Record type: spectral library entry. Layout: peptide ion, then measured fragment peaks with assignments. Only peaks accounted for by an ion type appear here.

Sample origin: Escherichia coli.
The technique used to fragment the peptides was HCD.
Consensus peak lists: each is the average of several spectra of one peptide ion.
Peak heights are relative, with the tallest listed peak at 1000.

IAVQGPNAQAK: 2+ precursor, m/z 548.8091
101.071 : 177 <imm. Q>
129.102 : 545 <y1-H2O>
130.086 : 234 <y1-NH3>
143.118 : 177 <internal-AV-CO>
147.113 : 418 <y1>
155.082 : 63 <internal-GP>
157.134 : 515 <a2>
171.113 : 107 <internal-AV>
185.129 : 1000 <b2>
200.139 : 72 <y2-H2O>
201.124 : 85 <y2-NH3>
212.103 : 111 <internal-PN>
218.150 : 155 <y2>
228.135 : 180 <internal-VQ>
269.125 : 94 <internal-GPN>
284.197 : 83 <b3>
299.172 : 57 <internal-AVQ>
328.197 : 82 <y3-H2O>
329.182 : 112 <y3-NH3>
340.162 : 139 <internal-GPNA>
346.208 : 103 <y3>
411.199 : 103 <internal-PNAQ>
417.247 : 152 <y4>
531.292 : 68 <y5>
628.342 : 236 <y6>
668.339 : 76 <y7-NH3>
685.363 : 663 <y7>
796.395 : 301 <y8-NH3>
813.422 : 121 <y8>
912.490 : 100 <y9>
983.527 : 78 <y10>
Chance of being right: 99%

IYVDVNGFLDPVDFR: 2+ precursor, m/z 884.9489
136.076 : 459 <imm. Y>
175.120 : 174 <y1>
249.161 : 537 <a2>
277.156 : 600 <b2>
314.173 : 87 <internal-VDV>
322.189 : 654 <y2>
378.167 : 176 <internal-YVD>
428.214 : 125 <internal-VDVN>
491.251 : 179 <b4>
633.338 : 1000 <y5>
748.364 : 150 <y6>
861.447 : 154 <y7>
1008.512 : 102 <y8>
1009.515 : 104 <y8 isotope>
1065.539 : 203 <y9>
1066.542 : 252 <y9 isotope>
1179.582 : 275 <y10>
1393.675 : 127 <y12>
Chance of being right: 99%